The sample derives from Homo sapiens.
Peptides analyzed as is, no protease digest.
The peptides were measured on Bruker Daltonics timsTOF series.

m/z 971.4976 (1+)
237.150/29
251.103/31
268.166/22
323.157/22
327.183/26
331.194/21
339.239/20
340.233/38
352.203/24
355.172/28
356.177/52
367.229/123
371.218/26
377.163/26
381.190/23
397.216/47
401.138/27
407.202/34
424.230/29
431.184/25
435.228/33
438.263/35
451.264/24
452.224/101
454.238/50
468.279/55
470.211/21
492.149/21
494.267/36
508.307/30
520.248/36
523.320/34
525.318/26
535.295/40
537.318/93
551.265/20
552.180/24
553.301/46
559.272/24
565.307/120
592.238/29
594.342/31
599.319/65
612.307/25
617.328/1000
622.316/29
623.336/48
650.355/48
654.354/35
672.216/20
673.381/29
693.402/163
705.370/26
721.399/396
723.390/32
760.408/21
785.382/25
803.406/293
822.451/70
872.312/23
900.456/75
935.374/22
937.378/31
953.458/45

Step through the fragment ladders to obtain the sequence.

Precursor record: m/z 971.4976 | charge 1+ | neutral mass 970.490 Da.

The y-ion series, read from the C-terminus, with a start of 19.018 (water plus a proton):
y2 251.103: +232.085 = possibly M + T
y 617.328: +366.225 = an unresolved gap
y 803.406: +186.078 = W
y 900.456: +97.050 = P
Last y -> MH+ (whole peptide): 71.04 = A

b ladder from the N-terminus, baseline proton = 1.007:
b 355.172: +354.165 = an unresolved gap
b 452.224: +97.052 = P
b 565.307: +113.083 = L/I
b 721.399: +156.092 = possibly R, or G + V
b 822.451: +101.052 = T
From the end of the b ladder to the whole peptide (MH+, less water): 131.04 = M

Combined: APWPL(156.092 Da)TM. These steps give only the mass of each gap. Leu and Ile weigh the same, so both are written L.

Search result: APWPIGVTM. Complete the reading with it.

The gap of 156.092 is GV, calculated 156.090.
The whole peptide comes to 970.495 Da, against 970.490 measured.

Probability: 99%
Peak identities: 251.10: y2, 268.17: internal PIG, 327.18: a3, 355.17: b3, 367.23: internal PIGV, 381.19: internal PWP, 397.22: internal WPI, 424.23: a4, 452.22: b4, 454.24: internal WPIG, 468.28: internal PIGVT, 494.27: internal PWPI, 537.32: a5, 565.31: b5, 599.32: y6-H2O, 617.33: y6, 650.36: internal PWPIGV, 693.40: a7, 721.40: b7, 785.38: y7-H2O, 803.41: y7, 822.45: b8, 900.46: y8